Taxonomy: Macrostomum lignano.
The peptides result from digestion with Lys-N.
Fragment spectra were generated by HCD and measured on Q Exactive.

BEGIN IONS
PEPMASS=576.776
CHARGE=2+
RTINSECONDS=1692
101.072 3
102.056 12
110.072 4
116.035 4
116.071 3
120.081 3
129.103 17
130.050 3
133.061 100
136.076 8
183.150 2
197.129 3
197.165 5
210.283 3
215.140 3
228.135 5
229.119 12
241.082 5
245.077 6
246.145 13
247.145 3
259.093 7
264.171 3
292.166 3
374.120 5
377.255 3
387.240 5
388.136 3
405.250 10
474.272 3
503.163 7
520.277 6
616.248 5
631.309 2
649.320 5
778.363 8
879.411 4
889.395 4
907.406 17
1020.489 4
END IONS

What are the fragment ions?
{"y1": 133.061, "y2": 246.145, "b2": 292.166, "b3": 405.250, "b4": 520.277, "b5": 649.320, "b6": 778.363, "b7": 907.406, "b8": 1020.489, "y1-NH3": 116.035, "y2-H2O": 228.135, "y2-NH3": 229.119, "y5-NH3": 616.248, "b3-H2O": 387.240, "b5-H2O": 631.309, "b7-H2O": 889.395, "a2": 264.171, "a3": 377.255, "a7": 879.411, "internal EE-H2O": 241.082, "internal DE": 245.077, "internal EE": 259.093, "internal DEE": 374.120, "internal EEE": 388.136, "internal DEEE": 503.163, "imm(E)": 102.056, "imm(Y)": 136.076}

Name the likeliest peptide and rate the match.
KYIDEEELN
Certainty: very high, 99%

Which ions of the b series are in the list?
b2, b3, b4, b5, b6, b7 and b8.